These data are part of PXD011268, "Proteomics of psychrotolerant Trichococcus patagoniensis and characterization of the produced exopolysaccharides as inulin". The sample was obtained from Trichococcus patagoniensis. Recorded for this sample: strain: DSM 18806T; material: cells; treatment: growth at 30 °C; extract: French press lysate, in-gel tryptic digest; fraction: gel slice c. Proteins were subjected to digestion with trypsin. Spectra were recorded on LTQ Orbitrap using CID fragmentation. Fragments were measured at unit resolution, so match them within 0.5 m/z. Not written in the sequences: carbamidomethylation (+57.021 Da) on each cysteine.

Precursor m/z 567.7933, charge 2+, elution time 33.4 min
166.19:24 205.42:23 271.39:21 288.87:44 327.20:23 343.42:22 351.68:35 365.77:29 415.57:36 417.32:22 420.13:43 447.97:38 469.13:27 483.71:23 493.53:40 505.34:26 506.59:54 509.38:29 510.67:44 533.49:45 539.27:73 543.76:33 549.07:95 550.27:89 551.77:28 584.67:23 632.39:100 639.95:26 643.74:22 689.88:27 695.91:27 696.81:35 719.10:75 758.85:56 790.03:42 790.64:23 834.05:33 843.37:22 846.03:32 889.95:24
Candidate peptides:
- MNVASVIMNR 99%
Chemical formula: C46H83N15O14S2 | Calculated mass: 1133.5685 Da | Error: +3.1 ppm | Bond coverage: 5 of 9 | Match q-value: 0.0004 | Organism: Trichococcus patagoniensis | Precursor neutral mass: 1133.572 Da
Fragment assignments:
288.87 → y_2
420.13 → y_3
632.39 → y_5
719.10 → y_6
790.03 → y_7
846.03 → b_8